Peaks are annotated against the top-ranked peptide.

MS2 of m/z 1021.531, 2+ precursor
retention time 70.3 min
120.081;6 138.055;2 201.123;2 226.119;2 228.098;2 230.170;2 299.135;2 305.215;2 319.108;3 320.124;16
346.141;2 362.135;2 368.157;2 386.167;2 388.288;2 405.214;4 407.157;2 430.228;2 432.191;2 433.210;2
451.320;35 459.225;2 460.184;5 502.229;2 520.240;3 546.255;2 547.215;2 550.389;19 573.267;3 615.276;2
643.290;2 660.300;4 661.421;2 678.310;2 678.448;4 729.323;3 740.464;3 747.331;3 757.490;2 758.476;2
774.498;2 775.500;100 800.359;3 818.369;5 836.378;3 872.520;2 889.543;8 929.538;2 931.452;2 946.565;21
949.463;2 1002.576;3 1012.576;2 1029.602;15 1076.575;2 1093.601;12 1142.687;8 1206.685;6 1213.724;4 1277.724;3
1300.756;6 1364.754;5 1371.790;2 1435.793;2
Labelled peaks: 775.500 (y4), 451.320 (y1), 946.565 (y6), 550.389 (y2), 320.124 (b3), 1029.602 (y7-CH4SO), 1093.601 (y7), 1142.687 (y8-CH4SO), 889.543 (y5), 120.081 (immonium F), 1300.756 (y10-CH4SO), 1206.685 (y8), 818.369 (b9-H2O), 1364.754 (y10), 1213.724 (y9-CH4SO), 678.448 (y3), 660.300 (b7-H2O), 405.214 (a4), 1277.724 (y9), 836.378 (b9), 319.108 (int. M[Oxidation]GN), 747.331 (b8-H2O), 520.240 (b5), 678.310 (b7), 502.229 (b5-H2O), 226.119 (int. PQ), 661.421 (y3-NH3), 305.215 (intact tag), 433.210 (b4), 758.476 (y4-NH3), 201.123 (int. LS), 1371.790 (y11-CH4SO), 757.490 (y4-H2O), 949.463 (b10), 931.452 (b10-H2O), 1435.793 (y11), 1076.575 (y7-NH3), 929.538 (y6-NH3), 432.191 (int. IM[Oxidation]GN), 872.520 (y5-NH3)
First choice: FGDLSSASAIM[Oxidation]GNPQVK[TMTpro] (prob. 0.99)
Modified residues: oxidation on M11 and a TMTpro tag on K17
Formula: C82[13C]7H145N21[15N]2O29S
Matched intensity: 86%
Bond coverage: 14 of 16
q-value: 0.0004
From protein: Hemoglobin subunit beta-2 (P11517)
Location: 46-62
Protein's organism: Rattus norvegicus
Observed mass: 2041.047 Da
Stretches of unproven order: F1-D3

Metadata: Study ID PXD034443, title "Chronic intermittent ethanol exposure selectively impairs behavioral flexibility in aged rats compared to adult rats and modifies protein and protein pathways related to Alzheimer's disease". Biological source: Rattus norvegicus. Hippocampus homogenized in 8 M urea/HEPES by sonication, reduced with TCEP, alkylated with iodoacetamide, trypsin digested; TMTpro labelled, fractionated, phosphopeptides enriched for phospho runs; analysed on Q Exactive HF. Sample details: material: hippocampus; time: young adult (8 weeks old at start); tmt mix: ethanol gavage and water gavage rats; fraction: 4. Protein digestion was performed with trypsin. These spectra were measured on Q Exactive HF.